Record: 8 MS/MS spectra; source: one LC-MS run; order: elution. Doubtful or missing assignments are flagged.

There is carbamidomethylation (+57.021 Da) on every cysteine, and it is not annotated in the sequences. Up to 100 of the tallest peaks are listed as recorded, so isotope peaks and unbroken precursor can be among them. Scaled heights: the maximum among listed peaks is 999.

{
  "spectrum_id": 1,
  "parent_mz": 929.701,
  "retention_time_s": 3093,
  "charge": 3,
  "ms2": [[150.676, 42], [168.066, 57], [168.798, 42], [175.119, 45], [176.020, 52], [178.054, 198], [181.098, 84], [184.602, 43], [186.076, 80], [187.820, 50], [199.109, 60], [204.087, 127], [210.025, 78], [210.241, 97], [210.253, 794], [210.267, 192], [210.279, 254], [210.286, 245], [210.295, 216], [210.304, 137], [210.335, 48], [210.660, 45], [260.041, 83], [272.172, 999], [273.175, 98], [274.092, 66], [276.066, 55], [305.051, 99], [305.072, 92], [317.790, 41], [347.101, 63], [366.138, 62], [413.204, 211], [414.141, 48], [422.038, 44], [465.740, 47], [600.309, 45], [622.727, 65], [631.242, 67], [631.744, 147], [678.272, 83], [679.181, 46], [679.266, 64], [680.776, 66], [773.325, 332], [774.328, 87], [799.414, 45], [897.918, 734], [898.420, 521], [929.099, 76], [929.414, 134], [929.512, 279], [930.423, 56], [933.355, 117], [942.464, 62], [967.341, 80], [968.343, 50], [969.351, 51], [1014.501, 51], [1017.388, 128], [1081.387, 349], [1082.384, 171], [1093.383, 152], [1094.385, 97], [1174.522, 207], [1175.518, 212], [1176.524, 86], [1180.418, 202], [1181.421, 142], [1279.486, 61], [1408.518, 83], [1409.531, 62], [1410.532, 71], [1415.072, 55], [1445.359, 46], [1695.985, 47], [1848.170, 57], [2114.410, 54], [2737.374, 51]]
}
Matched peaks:
175.119 y(1)+ +R
272.172 y(2)+ +P
773.325 y(6)+
933.355 y(7)+ +C
1093.383 y(8)+ +C
1180.418 y(9)+ +S
1408.518 y(11)+ +DL
678.272 b(5)+
967.341 b(7)+ +CE
1081.387 b(8)+ +N
1279.486 b(10)+ +PT
1017.388 b(8)-CH4SO+
631.242 b(10)-H2O++
680.776 b(11)-H2O++
413.204 PTVD internal
273.175 y(2)+ isotope
631.744 b(10)-H2O++ isotope
774.328 y(6)+ isotope
968.343 b(7)+ isotope
969.351 b(7)+ 2nd isotope
1082.384 b(8)+ isotope
1094.385 y(8)+ isotope
1181.421 y(9)+ isotope
1409.531 y(11)+ isotope
1410.532 y(11)+ 2nd isotope
Sequence: RM(ox)VCDCENPTVDLSCCPECDPR via the M+1 peak
Match probability: 99%
Also possible: n/a
Theoretical neutral mass: 2785.0693 Da
Explained intensity: 37%
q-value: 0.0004
Protein: Protein kinase C-binding protein NELL2 (Nell2, Q61220)
Location: 677-698

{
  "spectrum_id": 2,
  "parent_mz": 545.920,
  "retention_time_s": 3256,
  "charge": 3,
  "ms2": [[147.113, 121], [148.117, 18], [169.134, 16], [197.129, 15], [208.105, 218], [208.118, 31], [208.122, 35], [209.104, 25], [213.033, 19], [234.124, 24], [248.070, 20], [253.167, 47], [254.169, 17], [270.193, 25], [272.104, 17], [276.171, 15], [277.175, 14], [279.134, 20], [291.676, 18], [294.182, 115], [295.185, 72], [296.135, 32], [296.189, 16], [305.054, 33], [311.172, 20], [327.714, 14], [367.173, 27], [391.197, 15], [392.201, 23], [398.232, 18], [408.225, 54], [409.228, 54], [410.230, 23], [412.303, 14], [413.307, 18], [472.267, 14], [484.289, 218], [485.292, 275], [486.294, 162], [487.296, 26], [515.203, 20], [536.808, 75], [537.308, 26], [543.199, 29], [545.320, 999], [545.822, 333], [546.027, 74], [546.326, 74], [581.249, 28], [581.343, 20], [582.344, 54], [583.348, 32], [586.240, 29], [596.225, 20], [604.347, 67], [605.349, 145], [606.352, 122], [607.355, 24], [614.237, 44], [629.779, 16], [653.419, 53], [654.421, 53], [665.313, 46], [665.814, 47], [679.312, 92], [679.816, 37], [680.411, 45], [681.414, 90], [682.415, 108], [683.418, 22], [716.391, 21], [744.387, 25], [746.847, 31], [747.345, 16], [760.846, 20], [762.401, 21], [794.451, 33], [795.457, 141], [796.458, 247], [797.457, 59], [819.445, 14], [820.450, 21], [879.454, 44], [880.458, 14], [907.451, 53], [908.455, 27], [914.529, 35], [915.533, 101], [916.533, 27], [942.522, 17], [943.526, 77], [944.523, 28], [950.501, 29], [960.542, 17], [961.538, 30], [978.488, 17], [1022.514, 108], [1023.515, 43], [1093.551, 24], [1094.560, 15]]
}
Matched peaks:
279.134 y(2)+ +YP
762.401 y(6)+
1022.514 y(8)+ +PY
1093.551 y(9)+ +A
248.070 b(2)+ +SC
543.199 b(5)+ +GTH
272.104 b(5)++
614.237 b(6)+ +A
581.249 b(10)++
629.779 b(11)++ +P
679.312 b(12)++ +V
760.846 b(13)++ +Y
596.225 b(6)-H2O+
515.203 a(5)+
586.240 a(6)+
679.816 b(12)++ isotope
1023.515 y(8)+ isotope
1094.560 y(9)+ isotope
Sequence: SCGTHAPYMRPVYP
Match probability: 90%
Also possible: n/a
Theoretical neutral mass: 1634.7334 Da
Explained intensity: 10%
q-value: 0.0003
Protein: Autotaxin (Enpp2, Q9R1E6)
Location: 193-206
Cleavage: one end was not made by the enzyme

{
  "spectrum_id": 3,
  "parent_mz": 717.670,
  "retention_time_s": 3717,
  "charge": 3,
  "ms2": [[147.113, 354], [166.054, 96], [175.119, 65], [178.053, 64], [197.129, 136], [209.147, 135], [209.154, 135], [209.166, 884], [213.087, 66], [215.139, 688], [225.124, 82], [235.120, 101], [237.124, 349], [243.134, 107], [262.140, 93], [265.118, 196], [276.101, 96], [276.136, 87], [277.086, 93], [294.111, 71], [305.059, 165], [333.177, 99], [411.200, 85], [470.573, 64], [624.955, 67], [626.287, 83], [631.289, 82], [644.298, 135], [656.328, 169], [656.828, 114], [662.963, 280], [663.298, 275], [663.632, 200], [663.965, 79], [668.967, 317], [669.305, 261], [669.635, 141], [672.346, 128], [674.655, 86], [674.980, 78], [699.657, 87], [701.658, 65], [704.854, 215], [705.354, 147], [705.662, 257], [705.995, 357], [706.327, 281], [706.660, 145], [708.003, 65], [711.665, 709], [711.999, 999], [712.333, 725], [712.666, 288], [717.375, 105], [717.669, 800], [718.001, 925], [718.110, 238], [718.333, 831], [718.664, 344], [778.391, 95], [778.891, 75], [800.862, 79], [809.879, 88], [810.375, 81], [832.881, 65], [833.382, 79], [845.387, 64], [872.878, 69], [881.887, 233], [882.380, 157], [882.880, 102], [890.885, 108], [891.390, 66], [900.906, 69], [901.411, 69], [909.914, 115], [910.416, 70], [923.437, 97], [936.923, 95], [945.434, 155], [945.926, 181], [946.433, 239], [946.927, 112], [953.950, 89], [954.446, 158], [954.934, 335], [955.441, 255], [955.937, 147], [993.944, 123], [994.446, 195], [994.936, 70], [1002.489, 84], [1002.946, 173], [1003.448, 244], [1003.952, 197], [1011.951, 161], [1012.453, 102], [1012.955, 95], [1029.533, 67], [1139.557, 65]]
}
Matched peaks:
147.113 y(1)+ +K
262.140 y(2)+ +D
333.177 y(3)+ +A
954.934 y(17)++
674.655 y(18)+++ +L
243.134 b(2)+ +EL
809.879 b(14)++
845.387 b(15)++ +A
909.914 b(16)++ +E
945.434 b(17)++ +A
1002.946 b(18)++ +D
225.124 b(2)-H2O+
800.862 b(14)-H2O++
900.906 b(16)-H2O++
936.923 b(17)-NH3++
993.944 b(18)-H2O++
215.139 a(2)+
711.665 prec-H2O+++
717.669 prec+++
711.999 prec-H2O+++ isotope
712.333 prec-H2O+++ 2nd isotope
712.666 prec-H2O+++ 3rd isotope
718.001 prec+++ isotope
718.333 prec+++ 2nd isotope
718.664 prec+++ 3rd isotope
810.375 b(14)++ isotope
901.411 b(16)-H2O++ isotope
910.416 b(16)++ isotope
955.441 y(17)++ isotope
955.937 y(17)++ 2nd isotope
994.446 b(18)-H2O++ isotope
1003.448 b(18)++ isotope
1003.952 b(18)++ 2nd isotope
Sequence: ELSAERPLNEQIAEAEADK with a calcium ion in place of two protons (+37.947 Da); the site is not settled
Match probability: 90%
Also possible: n/a
Protein: Secretogranin-3 (Scg3, P47867)
Location: 38-56

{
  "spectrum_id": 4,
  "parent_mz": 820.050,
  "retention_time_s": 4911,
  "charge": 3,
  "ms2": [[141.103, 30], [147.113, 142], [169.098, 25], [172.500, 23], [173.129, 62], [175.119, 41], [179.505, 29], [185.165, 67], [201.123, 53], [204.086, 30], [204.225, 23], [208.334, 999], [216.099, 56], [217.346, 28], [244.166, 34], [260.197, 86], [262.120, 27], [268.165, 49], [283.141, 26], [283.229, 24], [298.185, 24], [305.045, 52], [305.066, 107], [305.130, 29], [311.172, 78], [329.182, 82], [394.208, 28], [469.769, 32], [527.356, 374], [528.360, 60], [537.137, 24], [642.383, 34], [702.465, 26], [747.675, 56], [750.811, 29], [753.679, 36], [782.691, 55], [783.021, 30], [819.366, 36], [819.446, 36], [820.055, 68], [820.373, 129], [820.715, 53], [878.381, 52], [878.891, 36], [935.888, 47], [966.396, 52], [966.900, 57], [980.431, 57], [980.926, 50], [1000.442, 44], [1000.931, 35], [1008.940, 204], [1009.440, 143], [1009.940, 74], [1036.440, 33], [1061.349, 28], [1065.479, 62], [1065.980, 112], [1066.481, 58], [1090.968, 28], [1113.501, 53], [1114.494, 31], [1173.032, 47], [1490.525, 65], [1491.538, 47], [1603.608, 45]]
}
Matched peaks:
147.113 y(1)+ +K
260.197 y(2)+ +I
527.356 y(5)+ +PAV
642.383 y(6)+ +D
878.381 y(15)++
980.431 y(17)++ +GF
1008.940 y(18)++ +G
1065.479 y(19)++ +L
1173.032 y(21)++ +SQ
201.123 b(2)+ +LS
329.182 b(3)+ +Q
1113.501 b(10)+
966.396 b(17)++
469.769 y(9)-H2O++
311.172 b(3)-H2O+
1090.968 b(20)-H2O++
173.129 a(2)+
820.055 prec+++
262.120 GGF internal
268.165 PAV internal
528.360 y(5)+ isotope
966.900 b(17)++ isotope
980.926 y(17)++ isotope
1009.440 y(18)++ isotope
1009.940 y(18)++ 2nd isotope
1065.980 y(19)++ isotope
1066.481 y(19)++ 2nd isotope
Sequence: LSQLGGFSWDNCDEGKDPAVIK, carrying a sodium ion in place of a proton (+21.982 Da) at an undetermined site
Match probability: 90%
Also possible: n/a
Protein: Ganglioside GM2 activator (Gm2a, Q60648)
Location: 28-49

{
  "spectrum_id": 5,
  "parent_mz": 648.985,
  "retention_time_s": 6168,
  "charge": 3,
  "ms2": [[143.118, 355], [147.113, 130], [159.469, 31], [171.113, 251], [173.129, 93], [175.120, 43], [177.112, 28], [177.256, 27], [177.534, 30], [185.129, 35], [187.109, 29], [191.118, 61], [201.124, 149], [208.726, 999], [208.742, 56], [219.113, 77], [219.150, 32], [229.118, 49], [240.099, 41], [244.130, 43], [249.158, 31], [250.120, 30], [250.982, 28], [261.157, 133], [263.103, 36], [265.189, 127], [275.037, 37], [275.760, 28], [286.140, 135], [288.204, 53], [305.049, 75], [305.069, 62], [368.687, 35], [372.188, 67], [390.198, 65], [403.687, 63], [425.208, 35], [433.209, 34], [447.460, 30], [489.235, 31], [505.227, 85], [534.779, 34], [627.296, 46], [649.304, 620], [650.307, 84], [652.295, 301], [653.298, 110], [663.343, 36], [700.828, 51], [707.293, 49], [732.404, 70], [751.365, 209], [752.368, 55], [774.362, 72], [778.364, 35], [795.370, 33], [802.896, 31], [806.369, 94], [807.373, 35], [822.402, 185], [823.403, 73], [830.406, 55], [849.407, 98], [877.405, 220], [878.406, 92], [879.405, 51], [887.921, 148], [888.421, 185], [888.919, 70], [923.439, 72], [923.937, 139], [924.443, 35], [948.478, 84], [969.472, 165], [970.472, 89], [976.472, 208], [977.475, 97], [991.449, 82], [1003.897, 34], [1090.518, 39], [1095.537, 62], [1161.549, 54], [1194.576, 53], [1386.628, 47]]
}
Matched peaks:
147.113 y(1)+ +K
261.157 y(2)+ +N
390.198 y(3)+ +E
505.227 y(4)+ +D
652.295 y(5)+ +F
751.365 y(6)+ +V
822.402 y(7)+ +A
969.472 y(8)+ +F
534.779 y(9)++ +V
830.406 y(14)++
887.921 y(15)++ +D
923.439 y(16)++ +A
171.113 b(2)+ +VA
286.140 b(3)+ +D
806.369 b(7)+
877.405 b(8)+ +A
976.472 b(9)+ +V
1194.576 b(11)+ +FA
244.130 y(2)-NH3+
372.188 y(3)-H2O+
143.118 a(2)+
849.407 a(8)+
948.478 a(9)+
191.118 FA-CO internal
201.124 DI-CO internal
219.113 FA internal
229.118 DI internal
263.103 FD internal
433.209 AVFD internal
653.298 y(5)+ isotope
752.368 y(6)+ isotope
807.373 b(7)+ isotope
823.403 y(7)+ isotope
878.406 b(8)+ isotope
879.405 b(8)+ 2nd isotope
888.421 y(15)++ isotope
888.919 y(15)++ 2nd isotope
923.937 y(16)++ isotope
924.443 y(16)++ 2nd isotope
970.472 y(8)+ isotope
977.475 b(9)+ isotope
Sequence: VADIEQQAVFAVFDENK, carrying a sodium ion in place of a proton (+21.982 Da) at an undetermined site
Match probability: 90%
Also possible: n/a
Protein: Coagulation factor V (F5, O88783)
Location: 537-553

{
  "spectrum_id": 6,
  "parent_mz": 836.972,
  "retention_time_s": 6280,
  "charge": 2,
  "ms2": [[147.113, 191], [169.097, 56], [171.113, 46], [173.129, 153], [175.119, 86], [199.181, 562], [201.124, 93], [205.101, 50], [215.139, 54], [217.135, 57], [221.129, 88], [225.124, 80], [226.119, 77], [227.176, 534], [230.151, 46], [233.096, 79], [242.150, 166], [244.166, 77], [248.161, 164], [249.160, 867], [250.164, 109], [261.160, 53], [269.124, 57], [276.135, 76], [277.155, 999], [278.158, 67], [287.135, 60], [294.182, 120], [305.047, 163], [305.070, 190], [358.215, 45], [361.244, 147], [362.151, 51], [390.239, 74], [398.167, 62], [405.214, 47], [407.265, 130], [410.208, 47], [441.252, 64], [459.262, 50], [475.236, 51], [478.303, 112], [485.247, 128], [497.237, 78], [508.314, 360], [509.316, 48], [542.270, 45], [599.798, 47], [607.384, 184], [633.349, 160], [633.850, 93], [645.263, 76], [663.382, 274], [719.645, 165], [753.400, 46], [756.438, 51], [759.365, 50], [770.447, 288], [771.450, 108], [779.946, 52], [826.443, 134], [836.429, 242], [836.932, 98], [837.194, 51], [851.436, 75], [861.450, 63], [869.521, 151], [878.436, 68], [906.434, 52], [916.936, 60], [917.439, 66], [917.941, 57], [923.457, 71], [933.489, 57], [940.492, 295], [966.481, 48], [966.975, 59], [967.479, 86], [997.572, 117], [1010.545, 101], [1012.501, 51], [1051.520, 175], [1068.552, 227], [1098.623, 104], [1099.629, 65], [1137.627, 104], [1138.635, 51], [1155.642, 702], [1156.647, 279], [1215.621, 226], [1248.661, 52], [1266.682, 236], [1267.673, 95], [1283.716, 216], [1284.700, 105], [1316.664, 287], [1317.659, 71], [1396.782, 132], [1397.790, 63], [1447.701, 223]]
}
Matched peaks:
147.113 y(1)+ +K
248.161 y(2)+ +T
361.244 y(3)+ +L
508.314 y(4)+ +F
607.384 y(5)+ +V
770.447 y(6)+ +Y
869.521 y(7)+ +V
997.572 y(8)+ +Q
1098.623 y(9)+ +T
1155.642 y(10)+ +G
1396.782 y(12)+ +IQ
277.155 b(2)+ +YL
390.239 b(3)+ +I
230.151 y(2)-H2O+
1137.627 y(10)-H2O+
1266.682 y(11)-NH3+
633.349 y(11)-H2O++
249.160 a(2)+
199.181 LI-CO internal
215.139 LT internal
227.176 LI internal
242.150 IQ internal
261.160 FL internal
269.124 QGT-H2O internal
287.135 QGT internal
410.208 YVF internal
250.164 a(2)+ isotope
278.158 b(2)+ isotope
509.316 y(4)+ isotope
633.850 y(11)-H2O++ isotope
771.450 y(6)+ isotope
1099.629 y(9)+ isotope
1138.635 y(10)-H2O+ isotope
1156.647 y(10)+ isotope
1397.790 y(12)+ isotope
Sequence: YLIQGTQVYVFLTK
Match probability: 99%
Also possible: n/a
Theoretical neutral mass: 1671.9236 Da
Explained intensity: 53%
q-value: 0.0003
Protein: Hemopexin (Hpx, Q91X72)
Location: 317-330
Cleavage: one end was not made by the enzyme

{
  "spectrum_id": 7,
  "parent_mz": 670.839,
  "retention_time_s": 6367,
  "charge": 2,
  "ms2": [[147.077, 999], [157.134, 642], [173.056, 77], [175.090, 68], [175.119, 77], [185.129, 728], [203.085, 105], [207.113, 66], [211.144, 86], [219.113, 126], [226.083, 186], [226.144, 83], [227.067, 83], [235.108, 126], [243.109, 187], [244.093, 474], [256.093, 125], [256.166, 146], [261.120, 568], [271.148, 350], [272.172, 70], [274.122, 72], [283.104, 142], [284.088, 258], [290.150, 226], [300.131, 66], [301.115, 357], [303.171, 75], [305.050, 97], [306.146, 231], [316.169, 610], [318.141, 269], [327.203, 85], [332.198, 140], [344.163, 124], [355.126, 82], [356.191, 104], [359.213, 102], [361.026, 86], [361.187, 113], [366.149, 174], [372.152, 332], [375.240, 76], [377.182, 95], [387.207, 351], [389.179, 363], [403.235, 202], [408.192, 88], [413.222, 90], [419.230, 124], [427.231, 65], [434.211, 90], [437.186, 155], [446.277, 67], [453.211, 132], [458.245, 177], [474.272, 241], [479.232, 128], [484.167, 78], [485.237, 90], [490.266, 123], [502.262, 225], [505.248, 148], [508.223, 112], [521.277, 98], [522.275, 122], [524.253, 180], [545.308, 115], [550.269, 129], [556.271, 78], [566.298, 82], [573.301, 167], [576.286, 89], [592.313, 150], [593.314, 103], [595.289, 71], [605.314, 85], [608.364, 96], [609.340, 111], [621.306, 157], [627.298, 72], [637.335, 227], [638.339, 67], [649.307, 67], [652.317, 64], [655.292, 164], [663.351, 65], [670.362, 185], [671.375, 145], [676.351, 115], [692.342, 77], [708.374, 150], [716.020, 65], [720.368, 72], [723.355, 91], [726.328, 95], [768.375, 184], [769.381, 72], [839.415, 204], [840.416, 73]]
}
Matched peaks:
147.077 y(1)+ +Q
261.120 y(2)+ +N
318.141 y(3)+ +G
389.179 y(4)+ +A
502.262 y(5)+ +L
573.301 y(6)+ +A
720.368 y(7)+ +F
185.129 b(2)+ +AL
316.169 b(3)+ +M
387.207 b(4)+ +A
550.269 b(5)+ +Y
621.306 b(6)+ +A
768.375 b(7)+ +F
839.415 b(8)+ +A
243.109 y(2)-H2O+
244.093 y(2)-NH3+
300.131 y(3)-H2O+
301.115 y(3)-NH3+
372.152 y(4)-NH3+
485.237 y(5)-NH3+
556.271 y(6)-NH3+
157.134 a(2)+
359.213 a(4)+
522.275 a(5)+
593.314 a(6)+
175.090 MA-CO internal
203.085 MA internal
207.113 AY-CO internal
219.113 AF internal
235.108 AY internal
256.166 ALA internal
290.150 AFA internal
306.146 AYA internal
332.198 FAL internal
356.191 LAGN internal
366.149 MAY internal
403.235 AFAL internal
437.186 MAYA internal
453.211 AYAF internal
479.232 LMAY internal
769.381 b(7)+ isotope
840.416 b(8)+ isotope
Sequence: ALMAYAFALAGNQ
Match probability: 99%
Also possible: n/a
Theoretical neutral mass: 1339.6595 Da
Explained intensity: 60%
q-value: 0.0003
Cleavage: one end was not made by the enzyme

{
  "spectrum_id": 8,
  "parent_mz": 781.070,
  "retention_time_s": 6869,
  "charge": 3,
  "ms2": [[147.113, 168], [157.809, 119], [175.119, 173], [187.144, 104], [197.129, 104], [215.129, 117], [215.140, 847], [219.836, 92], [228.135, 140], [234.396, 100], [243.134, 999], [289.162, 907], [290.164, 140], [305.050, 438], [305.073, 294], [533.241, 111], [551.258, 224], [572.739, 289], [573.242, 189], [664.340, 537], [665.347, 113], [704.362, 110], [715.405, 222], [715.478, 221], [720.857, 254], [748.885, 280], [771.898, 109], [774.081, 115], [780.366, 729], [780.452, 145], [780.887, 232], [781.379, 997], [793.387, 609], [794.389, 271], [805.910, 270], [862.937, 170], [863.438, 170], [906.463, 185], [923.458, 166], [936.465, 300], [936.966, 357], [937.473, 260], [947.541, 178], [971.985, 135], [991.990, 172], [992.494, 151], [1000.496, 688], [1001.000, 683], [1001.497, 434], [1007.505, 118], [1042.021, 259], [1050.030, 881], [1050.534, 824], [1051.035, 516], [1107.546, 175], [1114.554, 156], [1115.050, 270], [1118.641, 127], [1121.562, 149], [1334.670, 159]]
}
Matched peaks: -
Sequence: unidentified

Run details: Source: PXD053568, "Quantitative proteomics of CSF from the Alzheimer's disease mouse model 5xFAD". The biological source of the sample is Mus musculus. Sample conditions: material: cerebrospinal fluid. The protease here was trypsin. Spectra were acquired by HCD fragmentation; the instrument was Q Exactive HF.